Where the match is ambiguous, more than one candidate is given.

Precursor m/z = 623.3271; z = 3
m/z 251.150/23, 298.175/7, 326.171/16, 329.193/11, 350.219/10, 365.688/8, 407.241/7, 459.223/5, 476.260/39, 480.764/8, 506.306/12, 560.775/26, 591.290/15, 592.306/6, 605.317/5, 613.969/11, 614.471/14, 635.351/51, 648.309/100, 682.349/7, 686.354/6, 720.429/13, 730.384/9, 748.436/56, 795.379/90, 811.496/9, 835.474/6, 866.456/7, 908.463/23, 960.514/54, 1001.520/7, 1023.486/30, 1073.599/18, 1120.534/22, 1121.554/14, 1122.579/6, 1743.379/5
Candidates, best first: {"IHVGVELPDIFGDFGPR": 0.99}
Mods: none
Precursor mass error: -1.8 ppm
Matched intensity: 81%
Bonds covered: 13 of 16
Precursor neutral mass: 1866.959 Da
Stretches of unproven order: I1-H2, G15-R17
Peak annotations: 251.150 = b2; 326.171 = internal-LPD; 329.193 = y3; 350.219 = b3; 407.241 = b4; 476.260 = y4; 480.764 = b9(2+); 506.306 = b5; 560.775 = y10(2+); 591.290 = y5; 635.351 = b6; 648.309 = y6; 748.436 = b7; 795.379 = y7; 908.463 = y8; 960.514 = b9; 1023.486 = y9; 1073.599 = b10; 1120.534 = y10

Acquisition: Species sampled: Myxococcus xanthus. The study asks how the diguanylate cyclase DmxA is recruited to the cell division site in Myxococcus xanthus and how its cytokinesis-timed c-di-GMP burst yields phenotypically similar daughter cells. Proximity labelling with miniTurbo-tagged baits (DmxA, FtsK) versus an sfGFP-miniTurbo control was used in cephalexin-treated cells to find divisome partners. The sample: material: cells; treatment: biotin 100 µM and cephalexin 35 µg/ml; time: 4 h; medium: 1% CTT liquid medium; extract: streptavidin enrichment of biotinylated proteins, on-bead tryptic digest. The proteins were cleaved with trypsin. Fragmentation was carried out by HCD, with Orbitrap Exploris 480 as the instrument.